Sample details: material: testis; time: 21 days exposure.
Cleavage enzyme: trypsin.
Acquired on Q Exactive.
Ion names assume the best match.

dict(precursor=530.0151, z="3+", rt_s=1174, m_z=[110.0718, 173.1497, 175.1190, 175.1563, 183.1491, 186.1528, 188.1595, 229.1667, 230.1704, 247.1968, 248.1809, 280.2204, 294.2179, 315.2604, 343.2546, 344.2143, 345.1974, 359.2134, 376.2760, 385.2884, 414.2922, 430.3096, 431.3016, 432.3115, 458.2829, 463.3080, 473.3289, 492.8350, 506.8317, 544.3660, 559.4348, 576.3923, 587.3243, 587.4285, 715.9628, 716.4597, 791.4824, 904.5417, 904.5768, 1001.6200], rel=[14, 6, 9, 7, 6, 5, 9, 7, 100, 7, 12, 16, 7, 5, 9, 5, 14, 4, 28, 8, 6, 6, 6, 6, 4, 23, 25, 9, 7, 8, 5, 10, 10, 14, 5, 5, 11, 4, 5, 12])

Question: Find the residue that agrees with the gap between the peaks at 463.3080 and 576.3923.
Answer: A residue mass of 113.0841, that of leucine or isoleucine (L/I), matches the observed gap of 113.0843.

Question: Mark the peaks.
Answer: 230.1704: whole tag, 294.2179: b1++, 344.2143: y4-NH3++, 376.2760: y1+, 463.3080: y2+, 506.8317: b5++, 559.4348: a1+, 576.3923: y3+, 587.4285: b1+, 791.4824: y5+, 1001.6200: y7+

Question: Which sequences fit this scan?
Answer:
  [+229.1629]-K[+229.1629]PISQISK[+229.1629] (99%)

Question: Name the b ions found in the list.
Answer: b1 and b5.

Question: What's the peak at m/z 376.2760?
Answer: Peak at m/z 376.2760, assigned y1+: the last residue (K), charge 1+.

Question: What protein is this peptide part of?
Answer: Histidine triad nucleotide-binding protein 1 (hint1, Q642J0), residues 58 to 65.

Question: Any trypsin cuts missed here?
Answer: No, none.